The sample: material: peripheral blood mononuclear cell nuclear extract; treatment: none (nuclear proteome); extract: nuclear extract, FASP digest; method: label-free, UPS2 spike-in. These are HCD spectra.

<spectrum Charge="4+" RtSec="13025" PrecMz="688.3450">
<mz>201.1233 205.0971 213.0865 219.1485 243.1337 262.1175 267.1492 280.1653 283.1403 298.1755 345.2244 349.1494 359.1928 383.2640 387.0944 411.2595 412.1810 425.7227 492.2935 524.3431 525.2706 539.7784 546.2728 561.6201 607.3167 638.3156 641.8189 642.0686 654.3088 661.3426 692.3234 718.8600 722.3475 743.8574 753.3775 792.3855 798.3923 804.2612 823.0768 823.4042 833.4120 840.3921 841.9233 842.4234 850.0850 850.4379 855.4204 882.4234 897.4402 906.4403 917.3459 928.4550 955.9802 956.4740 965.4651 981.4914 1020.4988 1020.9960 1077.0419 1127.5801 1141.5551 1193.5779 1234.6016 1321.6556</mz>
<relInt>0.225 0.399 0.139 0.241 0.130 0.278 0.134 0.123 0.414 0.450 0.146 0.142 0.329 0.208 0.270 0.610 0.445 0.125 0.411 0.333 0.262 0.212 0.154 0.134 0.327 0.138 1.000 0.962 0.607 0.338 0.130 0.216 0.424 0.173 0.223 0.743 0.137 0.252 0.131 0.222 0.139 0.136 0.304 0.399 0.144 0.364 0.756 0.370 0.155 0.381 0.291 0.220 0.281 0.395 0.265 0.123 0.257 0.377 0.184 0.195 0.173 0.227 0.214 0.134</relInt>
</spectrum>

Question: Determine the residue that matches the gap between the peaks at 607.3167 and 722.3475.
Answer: Observed difference: 115.0308. Matching residue: aspartate (D). Residue mass: 115.0269.

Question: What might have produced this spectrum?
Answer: SVPGQELEVEVFDKDLDKDDFLGR [99%]

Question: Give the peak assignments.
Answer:
m/z 283.1403: int(PGQ)
m/z 345.2244: y3
m/z 412.1810: int(PGQE)
m/z 425.7227: y7++
m/z 492.2935: y4
m/z 539.7784: y9++
m/z 561.6201: y14+++
m/z 607.3167: y5
m/z 641.8189: y22++++
m/z 642.0686: y22++++ 13C
m/z 654.3088: int(PGQELE)
m/z 661.3426: y11++
m/z 718.8600: y12++
m/z 722.3475: y6
m/z 792.3855: y13++
m/z 823.0768: y21+++
m/z 823.4042: y21+++ 13C
m/z 833.4120: y7-NH3
m/z 841.9233: y14++
m/z 842.4234: y14++ 13C
m/z 850.4379: y7
m/z 855.4204: y22+++
m/z 897.4402: y15-H2O++
m/z 906.4403: y15++
m/z 955.9802: y16++
m/z 956.4740: y16++ 13C
m/z 965.4651: y8
m/z 1020.4988: y17++
m/z 1020.9960: y17++ 13C
m/z 1077.0419: y18++
m/z 1141.5551: y19++
m/z 1193.5779: y10
m/z 1321.6556: y11